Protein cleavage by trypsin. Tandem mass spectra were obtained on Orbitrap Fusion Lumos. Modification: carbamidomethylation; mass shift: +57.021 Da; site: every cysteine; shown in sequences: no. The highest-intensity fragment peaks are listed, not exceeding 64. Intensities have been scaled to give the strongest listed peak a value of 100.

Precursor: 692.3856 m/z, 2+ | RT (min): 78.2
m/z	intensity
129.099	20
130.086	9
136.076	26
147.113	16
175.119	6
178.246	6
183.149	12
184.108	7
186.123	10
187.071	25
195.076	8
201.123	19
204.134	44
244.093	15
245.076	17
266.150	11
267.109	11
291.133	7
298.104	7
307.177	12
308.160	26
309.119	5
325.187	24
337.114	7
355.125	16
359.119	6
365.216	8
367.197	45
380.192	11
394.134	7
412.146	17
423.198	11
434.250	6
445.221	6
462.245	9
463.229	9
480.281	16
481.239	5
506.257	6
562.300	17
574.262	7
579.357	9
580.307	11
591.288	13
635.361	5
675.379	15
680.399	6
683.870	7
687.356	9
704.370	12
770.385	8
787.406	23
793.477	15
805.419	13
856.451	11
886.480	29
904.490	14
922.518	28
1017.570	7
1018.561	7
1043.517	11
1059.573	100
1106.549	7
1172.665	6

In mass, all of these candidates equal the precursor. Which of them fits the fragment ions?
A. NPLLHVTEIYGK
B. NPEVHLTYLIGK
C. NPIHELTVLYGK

C = NPIHELTVLYGK. Compare the matched b and y ions: 10 for A, 4 for B and 17 for C.

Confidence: 0.99
Ion assignments:
1059.573,y9
367.197,y3
204.134,y2
886.480,b8-H2O
922.518,y8
136.076,imm Y
308.160,b3-NH3
325.187,b3
787.406,b7-H2O
201.123,int(TV)
147.113,y1
480.281,y4
793.477,y7
904.490,b8
591.288,b5
805.419,b7
307.177,b3-H2O
704.370,b6
267.109,int(HE)
380.192,int(IHE)
186.123,y2-H2O
130.086,y1-NH3
462.245,b4
195.076,b2-NH3
1017.570,b9
683.870,precursor-NH3++
184.108,a2
574.262,b5-NH3
680.399,y6
434.250,a4
1172.665,y10
445.221,b4-NH3
635.361,y11++
481.239,int(HELT)